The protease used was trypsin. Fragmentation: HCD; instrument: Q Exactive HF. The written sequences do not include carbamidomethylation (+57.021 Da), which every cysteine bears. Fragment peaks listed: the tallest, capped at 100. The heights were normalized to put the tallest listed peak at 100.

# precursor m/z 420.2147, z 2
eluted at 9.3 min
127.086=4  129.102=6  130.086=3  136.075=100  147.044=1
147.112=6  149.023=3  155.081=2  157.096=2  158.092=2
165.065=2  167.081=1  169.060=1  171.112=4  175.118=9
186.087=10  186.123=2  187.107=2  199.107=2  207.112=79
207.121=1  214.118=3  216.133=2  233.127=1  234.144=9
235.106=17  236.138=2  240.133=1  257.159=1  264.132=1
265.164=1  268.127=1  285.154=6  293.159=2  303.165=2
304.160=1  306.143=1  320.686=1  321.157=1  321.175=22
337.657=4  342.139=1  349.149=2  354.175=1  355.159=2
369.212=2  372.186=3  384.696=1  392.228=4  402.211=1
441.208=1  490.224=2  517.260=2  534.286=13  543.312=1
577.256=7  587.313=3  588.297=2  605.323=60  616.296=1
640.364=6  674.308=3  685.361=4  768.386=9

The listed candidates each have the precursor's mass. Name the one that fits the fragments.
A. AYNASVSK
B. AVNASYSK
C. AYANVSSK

Selected: C, AYANVSSK. Series b and y, matched ions: 8 for A, 6 for B and 10 for C.

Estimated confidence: 99%
Labelled peaks:
129.102: y1-H2O
130.086: y1-NH3
136.075: imm. Y
147.112: y1
158.092: int(AN-CO)
186.087: int(AN)
186.123: int(NV-CO)
187.107: int(VS)
207.112: a2
214.118: int(NV)
216.133: y2-H2O
234.144: y2
235.106: b2
285.154: int(ANV)
303.165: y6²⁺
306.143: b3
321.175: y3
349.149: int(YAN)
372.186: int(ANVS)
384.696: y7²⁺
517.260: y5-NH3
534.286: y5
587.313: y6-H2O
588.297: y6-NH3
605.323: y6
768.386: y7